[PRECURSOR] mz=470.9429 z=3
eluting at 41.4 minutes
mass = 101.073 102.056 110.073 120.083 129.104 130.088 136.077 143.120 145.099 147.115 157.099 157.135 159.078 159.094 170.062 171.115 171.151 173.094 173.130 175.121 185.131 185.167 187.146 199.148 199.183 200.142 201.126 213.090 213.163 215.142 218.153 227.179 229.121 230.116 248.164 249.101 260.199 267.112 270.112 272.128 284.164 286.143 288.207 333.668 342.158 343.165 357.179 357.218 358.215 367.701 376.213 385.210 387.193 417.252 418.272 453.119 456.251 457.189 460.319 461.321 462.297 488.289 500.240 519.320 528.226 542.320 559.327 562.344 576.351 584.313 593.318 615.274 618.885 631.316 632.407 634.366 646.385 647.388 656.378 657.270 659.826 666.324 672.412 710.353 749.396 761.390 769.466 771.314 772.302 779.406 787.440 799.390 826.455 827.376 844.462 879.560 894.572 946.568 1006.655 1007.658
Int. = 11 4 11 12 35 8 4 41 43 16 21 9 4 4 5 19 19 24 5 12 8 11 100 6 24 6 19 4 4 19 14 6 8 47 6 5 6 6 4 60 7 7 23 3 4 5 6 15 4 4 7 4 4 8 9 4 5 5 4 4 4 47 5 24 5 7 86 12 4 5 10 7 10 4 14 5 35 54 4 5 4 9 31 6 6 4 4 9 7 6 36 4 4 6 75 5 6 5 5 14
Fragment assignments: {"147.115": "y1", "218.153": "y2", "418.272": "y4", "519.320": "y5", "632.407": "y6", "946.568": "y9", "542.320": "y10 2+", "656.378": "y12 2+", "199.148": "b2", "666.324": "b6", "333.668": "b6 2+", "779.406": "b7", "129.104": "y1-H2O", "130.088": "y1-NH3", "200.142": "y2-H2O", "201.126": "y2-NH3", "171.151": "a2", "102.056": "Imm-E", "110.073": "Imm-H"}
Proposed sequence: VVEHNSLITSIAK (confidence 0.90)
Molecular formula: C62H107N17O20; Mass error: +13.5 ppm; Intensity explained: 16%; Bonds covered: 10 of 12; Order not fixed by the main ion series: N5-S6, S10-I11

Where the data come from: Conditions of this sample: material: bacterial cells; medium: meat simulation medium; time: exponential growth phase. Protease used: trypsin. Instrument used: Q Exactive HF-X. Fragmentation used: HCD.